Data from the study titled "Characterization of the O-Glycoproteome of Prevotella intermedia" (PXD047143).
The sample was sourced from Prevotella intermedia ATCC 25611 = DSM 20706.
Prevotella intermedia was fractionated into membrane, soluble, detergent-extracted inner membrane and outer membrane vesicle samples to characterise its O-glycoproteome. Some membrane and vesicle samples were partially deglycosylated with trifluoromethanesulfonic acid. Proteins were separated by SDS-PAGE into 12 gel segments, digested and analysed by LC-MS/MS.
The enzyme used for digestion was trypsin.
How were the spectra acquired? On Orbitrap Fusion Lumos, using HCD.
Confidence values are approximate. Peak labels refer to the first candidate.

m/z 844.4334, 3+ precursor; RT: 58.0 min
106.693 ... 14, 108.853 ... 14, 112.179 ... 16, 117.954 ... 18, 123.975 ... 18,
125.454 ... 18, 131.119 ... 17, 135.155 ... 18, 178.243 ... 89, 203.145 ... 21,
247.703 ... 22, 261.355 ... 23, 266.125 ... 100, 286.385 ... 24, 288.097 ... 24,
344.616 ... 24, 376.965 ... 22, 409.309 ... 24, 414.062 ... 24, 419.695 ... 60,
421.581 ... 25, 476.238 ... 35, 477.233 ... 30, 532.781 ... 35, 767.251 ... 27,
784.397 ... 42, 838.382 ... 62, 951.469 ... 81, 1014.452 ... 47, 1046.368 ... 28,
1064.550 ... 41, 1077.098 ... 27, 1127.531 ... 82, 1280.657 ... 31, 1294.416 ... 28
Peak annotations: b2 266.13 | b7++ 419.70 | b8++ 476.24 | y4 477.23 | b9++ 532.78 | y7 784.40 | b7 838.38 | b8 951.47 | y9 1014.45 | b9 1064.55 | y10 1127.53
Call: AH(cam)PDVFNILLQVLDDGHLTDNK [outside chance]
Precursor neutral mass: 2530.278 Da